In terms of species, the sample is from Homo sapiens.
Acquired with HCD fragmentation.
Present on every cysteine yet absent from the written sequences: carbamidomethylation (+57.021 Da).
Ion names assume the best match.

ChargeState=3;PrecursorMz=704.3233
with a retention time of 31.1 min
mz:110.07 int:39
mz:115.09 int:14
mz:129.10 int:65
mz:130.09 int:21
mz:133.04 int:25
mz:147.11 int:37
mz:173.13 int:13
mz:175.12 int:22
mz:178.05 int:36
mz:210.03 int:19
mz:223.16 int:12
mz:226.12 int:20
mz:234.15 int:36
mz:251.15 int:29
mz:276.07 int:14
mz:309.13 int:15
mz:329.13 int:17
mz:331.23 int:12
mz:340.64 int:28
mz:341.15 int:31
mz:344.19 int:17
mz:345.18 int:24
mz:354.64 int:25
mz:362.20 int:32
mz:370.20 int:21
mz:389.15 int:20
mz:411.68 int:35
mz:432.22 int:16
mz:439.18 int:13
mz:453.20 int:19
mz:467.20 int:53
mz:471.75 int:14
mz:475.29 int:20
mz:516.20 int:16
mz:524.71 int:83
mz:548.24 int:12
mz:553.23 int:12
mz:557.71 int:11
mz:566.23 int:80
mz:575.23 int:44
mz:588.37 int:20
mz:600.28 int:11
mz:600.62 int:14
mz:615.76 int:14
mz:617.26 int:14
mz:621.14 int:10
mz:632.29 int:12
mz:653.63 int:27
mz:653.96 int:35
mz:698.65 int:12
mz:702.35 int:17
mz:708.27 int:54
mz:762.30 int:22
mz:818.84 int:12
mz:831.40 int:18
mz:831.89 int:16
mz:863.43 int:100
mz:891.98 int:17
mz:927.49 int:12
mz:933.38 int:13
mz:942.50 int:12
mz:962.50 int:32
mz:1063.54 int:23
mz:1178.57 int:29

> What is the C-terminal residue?
K, that is, lysine.

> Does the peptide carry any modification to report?
No reportable modification.

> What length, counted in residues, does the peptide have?
It has 17 residues.

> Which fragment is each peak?
| m/z | ion |
|---|---|
| 147.11 | y(1) +K |
| 234.15 | y(2) +S |
| 362.20 | y(3) +Q |
| 475.29 | y(4) +I |
| 588.37 | y(5) +L |
| 863.43 | y(7) +CD |
| 432.22 | y(7)^2+ |
| 962.50 | y(8) +V |
| 1063.54 | y(9) +T |
| 1178.57 | y(10) +D |
| 251.15 | b(2) +HL |
| 548.24 | b(4) +HC |
| 708.27 | b(5) +C |
| 354.64 | b(5)^2+ |
| 933.38 | b(7) +PQ |
| 467.20 | b(7)^2+ |
| 524.71 | b(8)^2+ +D |
| 575.23 | b(9)^2+ +T |
| 762.30 | b(12)^2+ +VCD |
| 818.84 | b(13)^2+ +L |
| 129.10 | y(1)-H2O |
| 130.09 | y(1)-NH3 |
| 344.19 | y(3)-H2O |
| 345.18 | y(3)-NH3 |
| 370.20 | b(3)-H2O |
| 516.20 | b(8)-NH3^2+ |
| 566.23 | b(9)-H2O^2+ |
| 615.76 | b(10)-H2O^2+ |
| 223.16 | a(2) |
| 698.65 | prec-NH3^3+ |
| 226.12 | internal-PQ |
| 276.07 | internal-CD |
| 341.15 | internal-PQD |
| 389.15 | internal-CDL |
| 110.07 | Imm-H |
| 133.04 | Imm-C(cam) |

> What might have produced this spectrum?
  HLHCCPQDTVCDLIQSK (confidence 0.99)

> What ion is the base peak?
Identity of m/z 863.43: y(7) - the last 7 residues (CDLIQSK), charge 1+.

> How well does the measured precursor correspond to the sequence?
Theoretical m/z 704.3204; mass error +4.1 ppm.

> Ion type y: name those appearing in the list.
y1, y2, y3, y4, y5, y7, y8, y9 and y10.

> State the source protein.
Progranulin (GRN, P28799), residues 243 to 259.